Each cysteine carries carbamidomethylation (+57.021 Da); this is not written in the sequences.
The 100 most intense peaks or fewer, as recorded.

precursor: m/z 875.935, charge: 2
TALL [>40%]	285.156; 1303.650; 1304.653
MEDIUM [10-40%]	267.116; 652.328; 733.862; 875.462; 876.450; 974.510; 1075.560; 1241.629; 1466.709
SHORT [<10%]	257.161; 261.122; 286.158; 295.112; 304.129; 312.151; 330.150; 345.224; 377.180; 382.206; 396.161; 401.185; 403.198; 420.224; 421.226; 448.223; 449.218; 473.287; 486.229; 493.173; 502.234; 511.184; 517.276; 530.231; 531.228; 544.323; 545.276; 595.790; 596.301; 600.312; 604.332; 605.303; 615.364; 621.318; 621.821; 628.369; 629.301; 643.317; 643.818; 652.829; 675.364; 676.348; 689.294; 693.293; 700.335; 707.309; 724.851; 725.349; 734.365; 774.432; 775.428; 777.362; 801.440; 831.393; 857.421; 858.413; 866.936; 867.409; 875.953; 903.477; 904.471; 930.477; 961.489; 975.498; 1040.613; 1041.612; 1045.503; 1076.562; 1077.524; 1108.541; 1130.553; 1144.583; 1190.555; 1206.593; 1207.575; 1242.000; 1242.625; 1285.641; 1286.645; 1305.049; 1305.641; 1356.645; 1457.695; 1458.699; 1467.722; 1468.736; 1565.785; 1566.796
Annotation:
y3 +LGR: 345.224
y4 +Q: 473.287
y5 +M: 604.332
y6 +A: 675.364
y7 +V: 774.432
y8 +E: 903.477
y9 +A: 974.510
y10 +T: 1075.560
y11 +M: 1206.593
y12 +P: 1303.650
y12 2+: 652.328
y13 +Y: 1466.709
y13 2+: 733.862
y14 +V: 1565.785
b3 +ANV: 285.156
b4 +Y: 448.223
b5 +P: 545.276
b7 +MT: 777.362
y12-H2O: 1285.641
y12-NH3: 1286.645
y12-H2O 2+: 643.317
y13-H2O 2+: 724.851
a3: 257.161
a4: 420.224
a5: 517.276
precursor-H2O 2+: 866.936
precursor-NH3 2+: 867.409
int(YP): 261.122
int(PMT): 330.150
int(NVY): 377.180
int(PMTA): 401.185
int(PMTAE): 530.231
int(PMTAEV): 629.301
b3 M+1: 286.158
a4 M+1: 421.226
y12-H2O 2+ M+1: 643.818
y12 2+ M+1: 652.829
y13-H2O 2+ M+1: 725.349
y13 2+ M+1: 734.365
y10 M+1: 1076.562
y12 M+1: 1304.653
y13 M+1: 1467.722
y13 M+2: 1468.736
y14 M+1: 1566.796
ID: ANVYPMTAEVAMQLGR
Probability correct: 99%
Molecular formula: C75H123N21O23S2
Monoisotopic mass: 1749.8542 Da
Matched intensity: 67%
Bonds covered: 12 of 15
From protein: Phosphoglucosamine mutase (glmM, Q1D498)
Protein positions: 22-37
Measured neutral mass: 1749.855 Da
Stretches of unproven order: A1-N2, L14-R16

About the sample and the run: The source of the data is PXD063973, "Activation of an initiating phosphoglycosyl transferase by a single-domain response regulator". Derived from Myxococcus xanthus DK 1622. Conditions of this sample: strain: DK1622 background; material: cells. The proteins underwent trypsin digestion. The peptide ions were fragmented by HCD; the mass spectrometer was Orbitrap Exploris 480.